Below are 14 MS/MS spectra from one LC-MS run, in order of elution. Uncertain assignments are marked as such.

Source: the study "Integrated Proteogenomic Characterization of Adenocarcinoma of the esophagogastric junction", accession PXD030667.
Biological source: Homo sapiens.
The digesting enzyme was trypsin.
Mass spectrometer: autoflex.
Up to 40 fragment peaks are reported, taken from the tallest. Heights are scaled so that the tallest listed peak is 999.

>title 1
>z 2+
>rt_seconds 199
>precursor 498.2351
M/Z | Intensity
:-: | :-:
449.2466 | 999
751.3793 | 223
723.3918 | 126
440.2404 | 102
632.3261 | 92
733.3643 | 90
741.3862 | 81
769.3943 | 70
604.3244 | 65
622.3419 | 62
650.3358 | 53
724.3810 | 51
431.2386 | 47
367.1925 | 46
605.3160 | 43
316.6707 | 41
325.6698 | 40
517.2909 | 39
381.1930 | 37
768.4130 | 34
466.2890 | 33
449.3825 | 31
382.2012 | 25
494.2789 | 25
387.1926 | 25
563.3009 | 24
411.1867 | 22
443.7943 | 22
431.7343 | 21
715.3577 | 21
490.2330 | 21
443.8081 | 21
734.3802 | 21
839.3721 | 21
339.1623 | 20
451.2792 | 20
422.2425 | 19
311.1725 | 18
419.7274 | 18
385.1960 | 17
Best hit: RHSLS(+79.97)STK - 0.50 / RHSLSS(+79.97)TK - 0.45
Fragment annotation, taking the likeliest candidate: y7 at 839.3721; b3 at 381.1930; b4 at 494.2789; y5-H3PO4 at 517.2909; y6-H3PO4 at 604.3244; y7-H3PO4 at 741.3862; y7-H2O^2+ at 411.1867; b5-H3PO4 at 563.3009; b6-H3PO4 at 650.3358; b6-H3PO4^2+ at 325.6698; b7-H3PO4 at 751.3793; a4 at 466.2890; precursor-H3PO4^2+ at 449.2466

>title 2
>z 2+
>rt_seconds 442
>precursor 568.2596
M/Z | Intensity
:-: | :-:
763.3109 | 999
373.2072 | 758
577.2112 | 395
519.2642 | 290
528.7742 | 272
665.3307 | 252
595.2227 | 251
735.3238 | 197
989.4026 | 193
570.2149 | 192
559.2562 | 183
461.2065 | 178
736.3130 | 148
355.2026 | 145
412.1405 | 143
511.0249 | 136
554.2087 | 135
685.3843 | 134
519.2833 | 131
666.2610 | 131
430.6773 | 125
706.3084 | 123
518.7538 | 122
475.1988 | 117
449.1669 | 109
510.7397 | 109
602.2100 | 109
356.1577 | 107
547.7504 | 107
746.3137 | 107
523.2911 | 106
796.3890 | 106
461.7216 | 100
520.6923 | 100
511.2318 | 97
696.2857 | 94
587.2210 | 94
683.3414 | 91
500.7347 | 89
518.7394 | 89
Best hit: SRS(+79.97)PSPAPEK - 0.55 / SRSPS(+79.97)PAPEK - 0.25
Fragment annotation, taking the likeliest candidate: y3 at 373.2072; b5 at 595.2227; b7 at 763.3109; b9 at 989.4026; y3-H2O at 355.2026; y5-H2O at 523.2911; b5-H2O at 577.2112; b7-H3PO4 at 665.3307; a7 at 735.3238; precursor-H3PO4^2+ at 519.2642; precursor-H2O^2+ at 559.2562

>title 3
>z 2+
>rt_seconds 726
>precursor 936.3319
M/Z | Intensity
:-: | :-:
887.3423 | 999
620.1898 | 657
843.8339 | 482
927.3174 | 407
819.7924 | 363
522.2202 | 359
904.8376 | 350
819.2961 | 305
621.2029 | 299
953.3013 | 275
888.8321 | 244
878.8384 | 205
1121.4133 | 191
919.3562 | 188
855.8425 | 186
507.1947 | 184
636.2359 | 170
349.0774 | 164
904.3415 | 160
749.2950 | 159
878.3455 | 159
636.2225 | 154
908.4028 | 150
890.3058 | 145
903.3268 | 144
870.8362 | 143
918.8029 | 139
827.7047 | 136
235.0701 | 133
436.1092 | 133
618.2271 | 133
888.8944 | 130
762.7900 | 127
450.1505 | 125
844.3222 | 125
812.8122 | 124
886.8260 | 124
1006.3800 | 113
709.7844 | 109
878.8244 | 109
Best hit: SM(+15.99)GSQEDDSGNKPSSYS(+79.97) - 0.40 / SM(+15.99)GSQEDDSGNKPSSY(+79.97)S - 0.25 / SM(+15.99)GSQEDDSGNKPSS(+79.97)YS - 0.25 / SM(+15.99)GSQEDDSGNKPS(+79.97)SYS - 0.05
Fragment annotation, taking the likeliest candidate: y2 at 349.0774; y3 at 436.1092; y5 at 620.1898; y8 at 919.3562; y9 at 1006.3800; y10 at 1121.4133; y15^2+ at 819.2961; b2 at 235.0701; b5 at 507.1947; b6 at 636.2359; b9 at 953.3013; b16^2+ at 843.8339; y5-H3PO4 at 522.2202; y7-H2O at 844.3222; y9-H3PO4 at 908.4028; b6-H2O at 618.2271; b14-H2O^2+ at 709.7844; precursor-H3PO4^2+ at 887.3423; precursor-H2O^2+ at 927.3174; y15^2+ isotope at 819.7924

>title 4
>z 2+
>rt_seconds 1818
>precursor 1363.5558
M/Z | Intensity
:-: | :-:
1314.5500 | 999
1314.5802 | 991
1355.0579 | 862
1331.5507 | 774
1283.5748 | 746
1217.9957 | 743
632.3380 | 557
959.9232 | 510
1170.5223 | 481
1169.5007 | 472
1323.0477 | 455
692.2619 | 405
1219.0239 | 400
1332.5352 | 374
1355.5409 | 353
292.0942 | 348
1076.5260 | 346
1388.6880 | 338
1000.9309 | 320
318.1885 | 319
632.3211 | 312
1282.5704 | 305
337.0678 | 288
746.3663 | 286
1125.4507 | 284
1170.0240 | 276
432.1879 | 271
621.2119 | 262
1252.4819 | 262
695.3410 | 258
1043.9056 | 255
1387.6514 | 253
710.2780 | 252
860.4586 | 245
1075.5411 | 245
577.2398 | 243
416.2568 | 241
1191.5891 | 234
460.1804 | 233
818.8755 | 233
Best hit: GSM(+15.99)PAYSGNNMDKS(+79.97)DSELNSEVAAR - 0.80 / GSM(+15.99)PAYSGNNMDKSDS(+79.97)ELNSEVAAR - 0.10
Fragment annotation, taking the likeliest candidate: y4 at 416.2568; y6 at 632.3380; y7 at 746.3663; y10 at 1075.5411; y21^2+ at 1169.5007; y22^2+ at 1217.9957; b3 at 292.0942; b5 at 460.1804; b7 at 710.2780; y13-H3PO4 at 1387.6514; y18-H3PO4^2+ at 959.9232; y19-NH3^2+ at 1043.9056; y20-NH3^2+ at 1125.4507; b7-H2O at 692.2619; a5 at 432.1879; precursor-H3PO4^2+ at 1314.5802; precursor-CH4SO^2+ at 1331.5507; precursor-NH3^2+ at 1355.0579

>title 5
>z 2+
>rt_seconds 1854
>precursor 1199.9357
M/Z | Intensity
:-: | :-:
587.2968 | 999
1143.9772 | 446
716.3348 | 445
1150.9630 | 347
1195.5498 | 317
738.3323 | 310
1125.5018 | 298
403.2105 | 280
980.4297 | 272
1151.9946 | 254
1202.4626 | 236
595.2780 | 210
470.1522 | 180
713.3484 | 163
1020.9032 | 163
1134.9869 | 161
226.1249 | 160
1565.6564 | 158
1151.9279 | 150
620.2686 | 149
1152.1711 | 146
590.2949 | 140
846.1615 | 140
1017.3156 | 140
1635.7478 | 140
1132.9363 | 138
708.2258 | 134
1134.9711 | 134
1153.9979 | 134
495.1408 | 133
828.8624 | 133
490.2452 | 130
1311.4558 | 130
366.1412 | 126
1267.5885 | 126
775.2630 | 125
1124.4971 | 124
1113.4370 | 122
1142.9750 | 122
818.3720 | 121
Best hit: EDSC(+57.02)SGSDAGS(+79.97)AAGSTYEPSPMR - 0.45 / EDSC(+57.02)SGS(+79.97)DAGSAAGSTYEPSPMR - 0.20 / EDSC(+57.02)S(+79.97)GSDAGSAAGSTYEPSPMR - 0.15 / EDS(+79.97)C(+57.02)SGSDAGSAAGSTYEPSPMR - 0.10
Fragment annotation, taking the likeliest candidate: y3 at 403.2105; y4 at 490.2452; y5 at 587.2968; y6 at 716.3348; y10 at 1124.4971; y11 at 1195.5498; precursor-H3PO4^2+ at 1150.9630

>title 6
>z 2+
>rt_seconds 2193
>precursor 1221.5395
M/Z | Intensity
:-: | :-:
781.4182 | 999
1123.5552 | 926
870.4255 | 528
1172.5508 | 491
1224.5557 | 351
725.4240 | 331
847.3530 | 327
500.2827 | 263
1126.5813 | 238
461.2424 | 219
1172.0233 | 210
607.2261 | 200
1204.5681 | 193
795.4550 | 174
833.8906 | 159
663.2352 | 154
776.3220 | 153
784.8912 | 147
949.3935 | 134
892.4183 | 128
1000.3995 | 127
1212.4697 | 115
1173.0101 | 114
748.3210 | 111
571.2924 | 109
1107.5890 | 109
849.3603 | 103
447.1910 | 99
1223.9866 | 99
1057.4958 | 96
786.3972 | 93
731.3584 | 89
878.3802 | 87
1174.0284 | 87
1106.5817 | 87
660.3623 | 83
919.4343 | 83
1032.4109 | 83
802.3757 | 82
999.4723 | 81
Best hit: TQESC(+57.02)GIAPLT(+79.97)PSQS(+79.97)PKPEVR - 0.85
Modifications: carbamidomethylation on C5, phosphorylation on T11 and phosphorylation on S15 | Calculated mass: 2441.0699 Da | Bonds covered: 8 of 20 | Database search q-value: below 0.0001
Fragment annotation: y4 at 500.2827; y6 at 725.4240; y7 at 892.4183; y10 at 1204.5681; y14^2+ at 833.8906; b6 at 663.2352; b7 at 776.3220; b8 at 847.3530; b10 at 1057.4958; y10-H3PO4 at 1106.5817; y14-H3PO4^2+ at 784.8912; precursor-H3PO4^2+ at 1172.5508; y10-H3PO4 isotope at 1107.5890

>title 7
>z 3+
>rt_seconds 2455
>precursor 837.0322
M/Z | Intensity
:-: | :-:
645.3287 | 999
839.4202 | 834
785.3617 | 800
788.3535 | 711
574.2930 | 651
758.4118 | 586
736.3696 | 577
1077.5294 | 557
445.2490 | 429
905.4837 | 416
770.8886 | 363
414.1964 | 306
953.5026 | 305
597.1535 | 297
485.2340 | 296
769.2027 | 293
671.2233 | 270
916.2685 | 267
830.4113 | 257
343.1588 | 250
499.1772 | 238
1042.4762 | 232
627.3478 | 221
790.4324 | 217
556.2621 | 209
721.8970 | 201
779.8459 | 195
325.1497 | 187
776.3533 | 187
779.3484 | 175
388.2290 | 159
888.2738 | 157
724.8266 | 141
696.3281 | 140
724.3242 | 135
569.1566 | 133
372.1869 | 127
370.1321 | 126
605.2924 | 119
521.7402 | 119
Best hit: (+42.01)-AASAAAASAAAASAASGS(+79.97)PGPGEGSAGGEK - 0.40 / (+42.01)-AASAAAASAAAASAAS(+79.97)GSPGPGEGSAGGEK - 0.10 / (+42.01)-AASAAAASAAAAS(+79.97)AASGSPGPGEGSAGGEK - 0.10
Fragment annotation, taking the likeliest candidate: y7 at 605.2924; y12 at 1042.4762; y12^2+ at 521.7402; b4 at 343.1588; b5 at 414.1964; b6 at 485.2340; b7 at 556.2621; y4-H2O at 372.1869; b4-H2O at 325.1497; b9-H2O at 696.3281

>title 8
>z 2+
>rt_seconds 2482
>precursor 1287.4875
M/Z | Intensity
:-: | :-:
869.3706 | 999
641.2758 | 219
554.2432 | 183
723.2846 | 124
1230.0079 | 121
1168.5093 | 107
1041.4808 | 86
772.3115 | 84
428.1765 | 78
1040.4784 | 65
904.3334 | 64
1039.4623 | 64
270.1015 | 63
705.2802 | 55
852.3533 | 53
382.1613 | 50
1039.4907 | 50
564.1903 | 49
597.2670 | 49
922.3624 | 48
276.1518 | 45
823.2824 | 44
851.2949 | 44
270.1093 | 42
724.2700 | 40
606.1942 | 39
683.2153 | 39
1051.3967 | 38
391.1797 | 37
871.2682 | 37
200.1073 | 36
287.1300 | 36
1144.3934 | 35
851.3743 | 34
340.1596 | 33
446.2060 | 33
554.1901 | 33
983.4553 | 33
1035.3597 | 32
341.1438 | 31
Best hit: QASASYDS(+79.97)EEEEEGLPMSYDEK - 0.85
Modifications: phosphorylation on S8 | Calculated mass: 2572.9677 Da | Bonds covered: 10 of 21 | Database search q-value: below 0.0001
Fragment annotation: y2 at 276.1518; y3 at 391.1797; y4 at 554.2432; y5 at 641.2758; y6 at 772.3115; y7 at 869.3706; y9 at 1039.4623; y10 at 1168.5093; b3 at 287.1300; b7 at 723.2846; y7-H2O at 851.3743; y7-NH3 at 852.3533; b3-NH3 at 270.1093; b4-H2O at 340.1596; b4-NH3 at 341.1438; b5-NH3 at 428.1765; b7-H2O at 705.2802

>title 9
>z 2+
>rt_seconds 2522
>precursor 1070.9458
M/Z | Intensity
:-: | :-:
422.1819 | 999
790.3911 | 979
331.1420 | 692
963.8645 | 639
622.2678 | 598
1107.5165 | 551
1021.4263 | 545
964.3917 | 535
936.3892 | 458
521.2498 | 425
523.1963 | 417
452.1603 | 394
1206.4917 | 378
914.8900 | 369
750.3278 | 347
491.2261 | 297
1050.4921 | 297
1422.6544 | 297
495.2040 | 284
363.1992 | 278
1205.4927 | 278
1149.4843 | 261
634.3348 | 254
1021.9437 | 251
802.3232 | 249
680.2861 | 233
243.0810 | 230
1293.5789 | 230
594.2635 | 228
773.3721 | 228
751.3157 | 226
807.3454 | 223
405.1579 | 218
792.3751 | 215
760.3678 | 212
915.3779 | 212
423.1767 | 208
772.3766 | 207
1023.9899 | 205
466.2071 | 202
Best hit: VC(+57.02)AYGAQGEGPYSS(+79.97)LVSC(+57.02)R - 0.65 / VC(+57.02)AYGAQGEGPYS(+79.97)SLVSC(+57.02)R - 0.35
Fragment annotation, taking the likeliest candidate: y3 at 422.1819; y4 at 521.2498; y5 at 634.3348; y10 at 1205.4927; y18^2+ at 1021.4263; b3 at 331.1420; b6 at 622.2678; b7 at 750.3278; b8 at 807.3454; b9 at 936.3892; y3-NH3 at 405.1579; y7-H3PO4 at 790.3911; y9-H3PO4 at 1050.4921; y10-H3PO4 at 1107.5165; y12-H3PO4 at 1293.5789; y13-H2O^2+ at 751.3157; precursor-H3PO4^2+ at 1021.9437; internal C(+57.02)AYG at 452.1603; y10 isotope at 1206.4917

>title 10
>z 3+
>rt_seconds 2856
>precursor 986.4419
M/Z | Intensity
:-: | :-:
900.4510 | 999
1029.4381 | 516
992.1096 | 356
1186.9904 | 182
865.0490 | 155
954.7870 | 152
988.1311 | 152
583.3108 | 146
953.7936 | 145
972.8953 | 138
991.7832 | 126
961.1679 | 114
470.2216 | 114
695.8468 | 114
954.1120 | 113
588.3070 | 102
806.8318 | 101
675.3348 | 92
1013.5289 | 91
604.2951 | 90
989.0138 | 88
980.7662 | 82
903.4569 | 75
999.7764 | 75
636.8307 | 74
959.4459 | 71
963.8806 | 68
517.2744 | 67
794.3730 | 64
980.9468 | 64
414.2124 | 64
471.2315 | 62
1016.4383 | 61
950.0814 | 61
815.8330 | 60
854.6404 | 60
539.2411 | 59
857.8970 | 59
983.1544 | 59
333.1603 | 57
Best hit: GEYQES(+79.97)LRSLEEEGQELPQSADVQR - 0.35 / GEY(+79.97)QESLRSLEEEGQELPQSADVQR - 0.30 / GEYQESLRS(+79.97)LEEEGQELPQSADVQR - 0.25
Fragment annotation, taking the likeliest candidate: y4 at 517.2744; y5 at 588.3070; y6 at 675.3348; y8 at 900.4510; y9 at 1013.5289; y15^2+ at 857.8970; b13^2+ at 815.8330; b16^2+ at 972.8953; b17^2+ at 1029.4381; b13-H2O^2+ at 806.8318; b16-H2O^2+ at 963.8806; precursor-H3PO4^3+ at 953.7936; precursor-NH3^3+ at 980.7662

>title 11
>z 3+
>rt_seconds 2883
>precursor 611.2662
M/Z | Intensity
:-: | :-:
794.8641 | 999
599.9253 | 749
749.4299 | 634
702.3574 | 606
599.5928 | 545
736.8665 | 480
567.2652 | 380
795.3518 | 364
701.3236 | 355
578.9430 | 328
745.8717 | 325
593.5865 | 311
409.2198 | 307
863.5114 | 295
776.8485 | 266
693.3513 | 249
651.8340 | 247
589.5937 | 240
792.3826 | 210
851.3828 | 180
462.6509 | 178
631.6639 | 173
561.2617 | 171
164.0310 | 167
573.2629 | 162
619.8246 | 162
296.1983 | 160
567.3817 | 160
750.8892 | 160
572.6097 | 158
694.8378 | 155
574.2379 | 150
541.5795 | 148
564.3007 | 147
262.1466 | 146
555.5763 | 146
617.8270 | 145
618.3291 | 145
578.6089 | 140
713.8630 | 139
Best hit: DQSTS(+79.97)M(+15.99)SHINLLFSR - 0.50 / DQSTSM(+15.99)S(+79.97)HINLLFSR - 0.35
Fragment annotation, taking the likeliest candidate: y2 at 262.1466; y3 at 409.2198; y6 at 749.4299; y13^2+ at 794.8641; y11-H3PO4^2+ at 651.8340; y12-H3PO4^2+ at 702.3574; y13-H3PO4^2+ at 745.8717; precursor-H3PO4^3+ at 578.6089

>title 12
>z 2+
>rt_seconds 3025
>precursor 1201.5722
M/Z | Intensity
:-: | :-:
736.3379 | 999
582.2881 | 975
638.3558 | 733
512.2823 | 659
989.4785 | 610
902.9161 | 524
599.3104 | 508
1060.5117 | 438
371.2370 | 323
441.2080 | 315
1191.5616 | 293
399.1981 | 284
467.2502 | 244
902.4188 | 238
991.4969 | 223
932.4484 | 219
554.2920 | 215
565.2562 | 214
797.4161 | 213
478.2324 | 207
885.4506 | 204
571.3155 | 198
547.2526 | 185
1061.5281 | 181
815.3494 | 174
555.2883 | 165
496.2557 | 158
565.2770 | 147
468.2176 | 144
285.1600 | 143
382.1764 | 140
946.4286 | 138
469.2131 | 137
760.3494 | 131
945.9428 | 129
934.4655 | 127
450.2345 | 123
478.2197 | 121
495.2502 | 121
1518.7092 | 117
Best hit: GNLNLSPTSPETMAGPVPTS(+79.97)PVR - 0.95 / GNLNLSPTSPETMAGPVPT(+79.97)SPVR - 0.05
Modifications: phosphorylation on S20 | Calculated mass: 2401.1349 Da | Bonds covered: 12 of 22 | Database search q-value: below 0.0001
Fragment annotation, taking the likeliest candidate: y3 at 371.2370; y6 at 736.3379; y8 at 932.4484; y9 at 989.4785; y10 at 1060.5117; y11 at 1191.5616; y14 at 1518.7092; y17^2+ at 902.4188; y18^2+ at 945.9428; b3 at 285.1600; b4 at 399.1981; b5 at 512.2823; b6 at 599.3104; b8 at 797.4161; y6-H3PO4 at 638.3558; b4-NH3 at 382.1764; b5-NH3 at 495.2502; b6-NH3 at 582.2881; a6 at 571.3155

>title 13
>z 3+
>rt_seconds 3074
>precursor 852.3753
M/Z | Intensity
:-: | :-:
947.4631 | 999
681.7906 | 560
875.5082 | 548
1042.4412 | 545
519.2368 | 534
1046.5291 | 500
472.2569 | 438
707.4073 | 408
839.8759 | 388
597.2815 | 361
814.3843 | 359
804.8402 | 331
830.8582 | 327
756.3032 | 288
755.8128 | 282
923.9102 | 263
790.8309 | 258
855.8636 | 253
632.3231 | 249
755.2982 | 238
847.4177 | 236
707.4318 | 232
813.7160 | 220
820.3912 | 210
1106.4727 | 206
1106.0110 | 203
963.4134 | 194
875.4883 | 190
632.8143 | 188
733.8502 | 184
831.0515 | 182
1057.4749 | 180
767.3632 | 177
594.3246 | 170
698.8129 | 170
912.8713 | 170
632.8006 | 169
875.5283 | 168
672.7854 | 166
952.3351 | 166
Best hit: MVIQGPSS(+79.97)PQGEAM(+15.99)VTDVLEDQK - 0.65 / MVIQGPS(+79.97)SPQGEAM(+15.99)VTDVLEDQK - 0.25
Fragment annotation, taking the likeliest candidate: y4 at 519.2368; y5 at 632.3231; y8 at 947.4631; y9 at 1046.5291; y10^2+ at 597.2815; y11^2+ at 632.8006; y19^2+ at 1042.4412; y20^2+ at 1106.4727; b4 at 472.2569; y20-H3PO4^2+ at 1057.4749; precursor-CH4SO^3+ at 831.0515

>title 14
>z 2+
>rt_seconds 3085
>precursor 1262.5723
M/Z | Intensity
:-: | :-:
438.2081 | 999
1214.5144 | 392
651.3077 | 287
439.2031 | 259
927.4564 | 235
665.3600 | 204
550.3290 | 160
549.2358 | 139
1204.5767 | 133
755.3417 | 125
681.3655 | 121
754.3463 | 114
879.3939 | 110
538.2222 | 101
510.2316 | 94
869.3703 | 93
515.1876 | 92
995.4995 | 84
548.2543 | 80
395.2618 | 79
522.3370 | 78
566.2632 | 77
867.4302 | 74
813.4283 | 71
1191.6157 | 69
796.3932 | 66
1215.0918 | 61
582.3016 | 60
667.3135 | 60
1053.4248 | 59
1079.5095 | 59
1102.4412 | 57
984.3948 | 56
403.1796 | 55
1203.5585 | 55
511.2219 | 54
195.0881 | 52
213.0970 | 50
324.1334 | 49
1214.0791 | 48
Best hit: LDDGHLNNSLSS(+79.97)PVQADVYFPR - 0.65 / LDDGHLNNSLS(+79.97)SPVQADVYFPR - 0.25
Fragment annotation, taking the likeliest candidate: y4 at 582.3016; y5 at 681.3655; y6 at 796.3932; y7 at 867.4302; y8 at 995.4995; y10 at 1191.6157; b5 at 538.2222; b6 at 651.3077; b8 at 879.3939; b10 at 1079.5095; a5 at 510.2316